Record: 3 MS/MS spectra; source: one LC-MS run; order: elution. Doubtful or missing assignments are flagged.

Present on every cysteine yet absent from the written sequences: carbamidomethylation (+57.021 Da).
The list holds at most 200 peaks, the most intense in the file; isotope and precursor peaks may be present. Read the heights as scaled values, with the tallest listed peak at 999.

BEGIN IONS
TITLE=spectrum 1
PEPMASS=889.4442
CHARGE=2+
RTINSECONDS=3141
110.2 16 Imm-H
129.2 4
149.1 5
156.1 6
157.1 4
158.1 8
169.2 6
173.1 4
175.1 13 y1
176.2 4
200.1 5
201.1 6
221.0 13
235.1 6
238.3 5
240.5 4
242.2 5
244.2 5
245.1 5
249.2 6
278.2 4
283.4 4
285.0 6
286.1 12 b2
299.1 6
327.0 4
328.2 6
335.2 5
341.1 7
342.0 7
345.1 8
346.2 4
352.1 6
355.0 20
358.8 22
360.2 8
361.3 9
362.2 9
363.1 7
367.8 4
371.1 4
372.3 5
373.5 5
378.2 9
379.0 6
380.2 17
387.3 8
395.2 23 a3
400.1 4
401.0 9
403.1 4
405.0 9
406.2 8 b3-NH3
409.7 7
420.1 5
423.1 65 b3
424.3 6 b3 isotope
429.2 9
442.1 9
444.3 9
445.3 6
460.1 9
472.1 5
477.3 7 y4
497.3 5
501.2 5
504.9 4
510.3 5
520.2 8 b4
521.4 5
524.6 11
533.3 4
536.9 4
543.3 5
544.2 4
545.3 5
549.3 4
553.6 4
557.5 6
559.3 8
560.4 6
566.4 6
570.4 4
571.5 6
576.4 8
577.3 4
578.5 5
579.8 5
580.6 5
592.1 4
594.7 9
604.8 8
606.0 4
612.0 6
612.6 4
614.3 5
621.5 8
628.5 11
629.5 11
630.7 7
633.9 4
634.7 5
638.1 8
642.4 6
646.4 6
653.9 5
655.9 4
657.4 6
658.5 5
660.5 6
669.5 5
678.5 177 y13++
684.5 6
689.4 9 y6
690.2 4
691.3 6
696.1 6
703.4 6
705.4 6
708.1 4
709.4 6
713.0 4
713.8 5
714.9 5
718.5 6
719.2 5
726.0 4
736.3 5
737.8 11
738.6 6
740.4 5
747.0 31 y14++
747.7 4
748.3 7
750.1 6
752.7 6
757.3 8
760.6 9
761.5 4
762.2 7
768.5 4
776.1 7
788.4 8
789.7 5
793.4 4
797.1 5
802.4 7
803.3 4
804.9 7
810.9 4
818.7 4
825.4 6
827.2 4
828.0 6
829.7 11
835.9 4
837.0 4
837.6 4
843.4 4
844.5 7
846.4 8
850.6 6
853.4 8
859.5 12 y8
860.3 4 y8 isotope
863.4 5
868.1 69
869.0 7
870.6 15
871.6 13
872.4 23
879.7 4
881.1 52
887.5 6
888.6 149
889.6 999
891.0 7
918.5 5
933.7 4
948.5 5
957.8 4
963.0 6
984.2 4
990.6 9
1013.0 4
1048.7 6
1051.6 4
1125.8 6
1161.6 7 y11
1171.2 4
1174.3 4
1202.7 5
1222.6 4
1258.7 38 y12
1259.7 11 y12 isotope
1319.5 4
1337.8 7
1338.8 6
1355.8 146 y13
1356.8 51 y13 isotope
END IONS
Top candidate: [+43.0058]-NQHPPGNMAVLVNSTR, strong
Theoretical neutral mass: 1776.8690 Da | Explained intensity: 21% | Backbone bonds with an ion: 8 of 15 | Measured neutral mass: 1776.874 Da

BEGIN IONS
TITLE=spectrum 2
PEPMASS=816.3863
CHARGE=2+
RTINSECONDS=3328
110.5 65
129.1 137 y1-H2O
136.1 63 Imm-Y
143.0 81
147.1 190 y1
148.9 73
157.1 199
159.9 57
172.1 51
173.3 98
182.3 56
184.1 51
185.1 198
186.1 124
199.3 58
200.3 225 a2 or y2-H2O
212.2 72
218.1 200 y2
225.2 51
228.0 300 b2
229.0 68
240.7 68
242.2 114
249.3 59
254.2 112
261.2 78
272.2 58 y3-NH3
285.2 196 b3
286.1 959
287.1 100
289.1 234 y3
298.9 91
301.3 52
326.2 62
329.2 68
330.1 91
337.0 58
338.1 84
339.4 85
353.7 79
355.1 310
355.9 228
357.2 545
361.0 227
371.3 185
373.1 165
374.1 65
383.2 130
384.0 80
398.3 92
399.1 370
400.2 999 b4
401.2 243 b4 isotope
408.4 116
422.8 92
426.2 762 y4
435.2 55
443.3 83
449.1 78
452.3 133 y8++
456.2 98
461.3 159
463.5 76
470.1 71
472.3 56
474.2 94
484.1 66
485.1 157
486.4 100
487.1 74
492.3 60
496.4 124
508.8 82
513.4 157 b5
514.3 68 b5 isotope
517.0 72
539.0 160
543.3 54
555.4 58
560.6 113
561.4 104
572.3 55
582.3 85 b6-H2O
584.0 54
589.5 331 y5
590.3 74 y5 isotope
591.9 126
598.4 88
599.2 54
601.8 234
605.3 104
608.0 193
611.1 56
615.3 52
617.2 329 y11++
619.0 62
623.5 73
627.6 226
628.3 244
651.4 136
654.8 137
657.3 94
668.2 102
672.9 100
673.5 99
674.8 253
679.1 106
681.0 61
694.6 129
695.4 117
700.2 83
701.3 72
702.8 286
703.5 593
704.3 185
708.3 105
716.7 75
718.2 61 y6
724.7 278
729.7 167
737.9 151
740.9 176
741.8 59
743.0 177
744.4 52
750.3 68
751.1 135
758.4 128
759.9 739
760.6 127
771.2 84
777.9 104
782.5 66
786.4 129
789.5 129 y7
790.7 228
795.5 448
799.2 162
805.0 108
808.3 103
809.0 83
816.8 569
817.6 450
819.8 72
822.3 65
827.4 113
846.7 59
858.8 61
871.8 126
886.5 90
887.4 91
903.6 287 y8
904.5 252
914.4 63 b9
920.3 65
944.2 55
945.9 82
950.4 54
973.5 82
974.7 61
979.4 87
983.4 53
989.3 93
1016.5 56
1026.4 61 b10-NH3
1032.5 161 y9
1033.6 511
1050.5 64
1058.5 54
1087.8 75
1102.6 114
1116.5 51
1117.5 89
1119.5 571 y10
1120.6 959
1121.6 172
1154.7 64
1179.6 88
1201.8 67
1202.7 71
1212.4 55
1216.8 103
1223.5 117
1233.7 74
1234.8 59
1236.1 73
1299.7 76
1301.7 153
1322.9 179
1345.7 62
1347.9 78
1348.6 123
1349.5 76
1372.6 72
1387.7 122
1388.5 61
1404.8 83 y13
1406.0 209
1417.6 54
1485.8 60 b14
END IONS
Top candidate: [+43.0058]-ALGDLSENAEYHAAK, strong
Theoretical neutral mass: 1630.7587 Da | Explained intensity: 21% | Backbone bonds with an ion: 13 of 14 | Measured neutral mass: 1630.758 Da

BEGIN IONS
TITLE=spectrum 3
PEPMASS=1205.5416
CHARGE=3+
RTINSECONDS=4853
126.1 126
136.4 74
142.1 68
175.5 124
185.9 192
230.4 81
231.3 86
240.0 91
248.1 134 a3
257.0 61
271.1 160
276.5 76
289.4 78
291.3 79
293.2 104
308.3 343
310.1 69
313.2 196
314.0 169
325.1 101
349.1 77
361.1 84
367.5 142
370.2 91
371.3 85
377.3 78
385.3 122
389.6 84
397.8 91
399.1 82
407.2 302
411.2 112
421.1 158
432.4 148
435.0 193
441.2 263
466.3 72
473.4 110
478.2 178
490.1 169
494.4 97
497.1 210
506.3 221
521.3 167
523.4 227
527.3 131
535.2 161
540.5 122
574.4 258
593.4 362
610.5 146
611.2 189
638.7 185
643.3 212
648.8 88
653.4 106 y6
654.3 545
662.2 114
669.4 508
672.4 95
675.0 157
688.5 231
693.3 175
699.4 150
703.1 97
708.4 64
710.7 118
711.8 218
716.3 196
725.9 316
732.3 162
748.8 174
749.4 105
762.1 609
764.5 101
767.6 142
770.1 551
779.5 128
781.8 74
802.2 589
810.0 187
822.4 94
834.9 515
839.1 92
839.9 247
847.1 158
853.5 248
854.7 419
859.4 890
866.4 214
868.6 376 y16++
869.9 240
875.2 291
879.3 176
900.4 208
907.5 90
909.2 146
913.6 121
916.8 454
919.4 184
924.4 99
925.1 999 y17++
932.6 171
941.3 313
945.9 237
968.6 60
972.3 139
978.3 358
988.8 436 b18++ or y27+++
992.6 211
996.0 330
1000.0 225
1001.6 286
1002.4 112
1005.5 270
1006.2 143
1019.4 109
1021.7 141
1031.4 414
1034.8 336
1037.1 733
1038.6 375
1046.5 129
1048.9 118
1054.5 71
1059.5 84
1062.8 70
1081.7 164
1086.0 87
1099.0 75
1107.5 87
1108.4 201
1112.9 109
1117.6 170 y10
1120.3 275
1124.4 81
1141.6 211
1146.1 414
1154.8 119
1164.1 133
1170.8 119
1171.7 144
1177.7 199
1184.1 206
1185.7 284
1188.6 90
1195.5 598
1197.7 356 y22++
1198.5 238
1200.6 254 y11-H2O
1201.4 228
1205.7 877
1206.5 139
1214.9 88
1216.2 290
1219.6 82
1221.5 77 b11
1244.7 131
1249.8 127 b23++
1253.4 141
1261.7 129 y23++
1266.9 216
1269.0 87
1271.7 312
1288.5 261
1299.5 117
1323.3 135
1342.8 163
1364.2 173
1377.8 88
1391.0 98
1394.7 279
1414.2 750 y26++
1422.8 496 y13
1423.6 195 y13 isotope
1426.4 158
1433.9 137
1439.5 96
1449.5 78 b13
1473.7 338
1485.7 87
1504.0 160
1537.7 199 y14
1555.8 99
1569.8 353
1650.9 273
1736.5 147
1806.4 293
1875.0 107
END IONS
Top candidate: FGADPYHTGFQLDSTELPTN[+0.9840]GFTDYEGGNLGHR, very weak
Measured neutral mass: 3613.603 Da

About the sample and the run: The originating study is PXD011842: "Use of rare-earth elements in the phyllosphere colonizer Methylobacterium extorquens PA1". The sample was taken from Methylorubrum extorquens PA1. The protease here was trypsin. Peptides were fragmented with HCD and the spectra were recorded on Orbitrap Fusion. Fragment masses are of low resolution, good to about 0.5 m/z.